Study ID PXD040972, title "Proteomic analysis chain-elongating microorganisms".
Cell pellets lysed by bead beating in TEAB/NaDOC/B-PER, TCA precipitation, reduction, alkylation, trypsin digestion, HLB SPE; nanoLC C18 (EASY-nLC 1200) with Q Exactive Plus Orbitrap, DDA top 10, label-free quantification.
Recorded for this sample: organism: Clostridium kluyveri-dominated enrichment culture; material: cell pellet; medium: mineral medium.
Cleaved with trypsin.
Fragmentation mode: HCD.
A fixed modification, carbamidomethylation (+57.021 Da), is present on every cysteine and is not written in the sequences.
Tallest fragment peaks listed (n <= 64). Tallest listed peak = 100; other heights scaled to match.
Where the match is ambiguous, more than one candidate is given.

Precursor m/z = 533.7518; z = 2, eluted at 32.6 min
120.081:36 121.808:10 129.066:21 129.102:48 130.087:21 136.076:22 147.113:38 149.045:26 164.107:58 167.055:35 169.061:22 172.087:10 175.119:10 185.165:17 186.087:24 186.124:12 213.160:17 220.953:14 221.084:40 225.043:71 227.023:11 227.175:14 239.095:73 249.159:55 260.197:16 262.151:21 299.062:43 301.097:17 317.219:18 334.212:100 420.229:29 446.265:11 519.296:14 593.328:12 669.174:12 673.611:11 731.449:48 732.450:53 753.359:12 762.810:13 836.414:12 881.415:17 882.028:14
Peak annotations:
imm F: 120.081
y1-18: 129.102
y1-17: 130.087
y1: 147.113
b2-17: 169.061
b2: 186.087
y2: 260.197
y3: 317.219
y4: 446.265
y5: 593.328
y6: 753.359
y7: 881.415
Top hit: GQQCFEGLK, 99%
Molecular formula: C45H71N13O15S; Backbone bonds with an ion: 7 of 8; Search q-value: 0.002; Residues whose order the peaks leave open: G1-Q2